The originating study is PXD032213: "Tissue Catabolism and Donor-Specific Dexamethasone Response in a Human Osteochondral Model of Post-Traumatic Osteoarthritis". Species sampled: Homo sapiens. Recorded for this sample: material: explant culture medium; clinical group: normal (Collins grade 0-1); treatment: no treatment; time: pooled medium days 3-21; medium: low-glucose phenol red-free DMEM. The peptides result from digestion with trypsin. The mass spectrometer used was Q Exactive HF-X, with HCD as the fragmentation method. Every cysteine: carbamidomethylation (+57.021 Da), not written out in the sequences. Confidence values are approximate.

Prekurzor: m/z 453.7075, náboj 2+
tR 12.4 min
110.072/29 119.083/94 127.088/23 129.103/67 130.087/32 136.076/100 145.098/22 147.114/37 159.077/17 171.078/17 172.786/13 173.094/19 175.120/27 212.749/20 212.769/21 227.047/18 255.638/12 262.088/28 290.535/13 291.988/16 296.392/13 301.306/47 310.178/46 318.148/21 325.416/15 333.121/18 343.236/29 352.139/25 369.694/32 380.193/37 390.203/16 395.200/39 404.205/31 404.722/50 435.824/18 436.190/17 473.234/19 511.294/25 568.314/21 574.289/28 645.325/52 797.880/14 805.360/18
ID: TCATYYK
ID confidence: almost certain
Other contenders: none found
Chemical formula: C40H59N9O13S; Theoretical neutral mass: 905.3953 Da; Share of listed intensity explained: 36%; Cleavages seen: 6 of 6; Source protein: Complement factor H (CFH, P08603); Residues: 1017-1023; Organism: Homo sapiens; Order not shown by the fragments: none
Peaks accounted for: y1-H2O at 129.103, y1-NH3 at 130.087, Imm-Y at 136.076, y1 at 147.114, b2 at 262.088, y2 at 310.178, b3 at 333.121, y3 at 473.234, y4 at 574.289, y5 at 645.325, y6 at 805.360